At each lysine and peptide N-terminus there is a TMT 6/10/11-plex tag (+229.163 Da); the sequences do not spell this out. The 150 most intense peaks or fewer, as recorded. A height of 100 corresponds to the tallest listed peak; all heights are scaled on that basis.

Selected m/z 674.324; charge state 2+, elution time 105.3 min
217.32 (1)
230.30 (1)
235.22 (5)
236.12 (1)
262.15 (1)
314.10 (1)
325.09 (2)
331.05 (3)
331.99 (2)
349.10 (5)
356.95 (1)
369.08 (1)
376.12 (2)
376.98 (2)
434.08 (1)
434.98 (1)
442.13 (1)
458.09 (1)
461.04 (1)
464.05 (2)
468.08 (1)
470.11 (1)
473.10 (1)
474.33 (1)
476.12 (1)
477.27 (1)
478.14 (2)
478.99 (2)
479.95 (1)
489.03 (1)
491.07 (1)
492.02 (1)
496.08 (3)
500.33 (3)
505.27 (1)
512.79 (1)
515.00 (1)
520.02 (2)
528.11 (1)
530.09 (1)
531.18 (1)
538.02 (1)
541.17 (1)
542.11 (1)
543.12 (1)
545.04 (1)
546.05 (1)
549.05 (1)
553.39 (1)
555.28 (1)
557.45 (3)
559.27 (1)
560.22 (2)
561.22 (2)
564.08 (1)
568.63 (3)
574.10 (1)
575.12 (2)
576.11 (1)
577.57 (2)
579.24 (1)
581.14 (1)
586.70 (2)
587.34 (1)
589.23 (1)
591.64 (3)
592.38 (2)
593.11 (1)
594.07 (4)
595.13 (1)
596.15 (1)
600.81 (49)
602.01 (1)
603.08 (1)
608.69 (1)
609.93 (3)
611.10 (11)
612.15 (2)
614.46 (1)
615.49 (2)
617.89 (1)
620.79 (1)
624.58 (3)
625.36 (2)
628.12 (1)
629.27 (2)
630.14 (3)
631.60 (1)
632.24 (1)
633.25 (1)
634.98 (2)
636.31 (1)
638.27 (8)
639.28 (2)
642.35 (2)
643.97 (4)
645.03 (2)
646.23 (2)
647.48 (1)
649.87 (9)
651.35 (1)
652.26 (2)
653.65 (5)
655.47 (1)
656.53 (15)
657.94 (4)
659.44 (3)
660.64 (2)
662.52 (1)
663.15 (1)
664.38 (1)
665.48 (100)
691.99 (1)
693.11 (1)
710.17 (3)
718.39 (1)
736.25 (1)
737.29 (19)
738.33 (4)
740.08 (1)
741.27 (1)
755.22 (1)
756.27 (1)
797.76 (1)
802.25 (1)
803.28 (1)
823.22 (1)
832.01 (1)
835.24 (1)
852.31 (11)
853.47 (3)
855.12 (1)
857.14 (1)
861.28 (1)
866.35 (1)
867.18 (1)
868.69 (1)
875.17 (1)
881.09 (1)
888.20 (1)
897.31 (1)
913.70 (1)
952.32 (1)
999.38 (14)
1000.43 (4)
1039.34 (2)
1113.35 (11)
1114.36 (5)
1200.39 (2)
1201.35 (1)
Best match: GFGFVDFNSE, 0.99
Modified residues: only the fixed ones
Elemental formula: C60[13C]4H87N12[15N]O19
Monoisotopic mass: 1346.6346 Da
Intensity explained: 49%
Backbone bonds with an ion: 6 of 9
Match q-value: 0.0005
Protein: Nucleolin (NCL, P19338)
Location: 611-620
Observed mass: 1346.633 Da
Cleavage: one end was not made by the enzyme
Stretches of unproven order: G1-F4
Assignments: y3 +NSE (349.10); y4 +F (496.08); y5 +D (611.10); y6 +V (710.17); b4 (638.27); b5 +V (737.29); b6 +D (852.31); b7 +F (999.38); b8 +N (1113.35); b9 +S (1200.39); y3-H2O (331.05); y4-NH3 (478.99); y5-NH3 (594.07); p-H2O²⁺ (665.48); y4-NH3 iso1 (479.95); y5-NH3 iso1 (595.13); y5 iso1 (612.15); b4 iso1 (639.28); b5 iso1 (738.33); b6 iso1 (853.47); b7 iso1 (1000.43); b8 iso1 (1114.36); b9 iso1 (1201.35)

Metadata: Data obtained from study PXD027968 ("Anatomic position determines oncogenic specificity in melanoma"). Taxonomy: Homo sapiens. Recorded for this sample: strain: WM3918; material: melanoma cells; genotype: CRKL overexpression; extract: anti-V5 immunoprecipitation; multiplexed groups: V5-tagged CRKL bait (6 replicates) and untagged CRKL control (5 replicates). Proteolytic enzyme: trypsin. Instrument: Orbitrap Fusion Lumos (fragmentation by CID). Fragment m/z values are accurate only to about 0.5.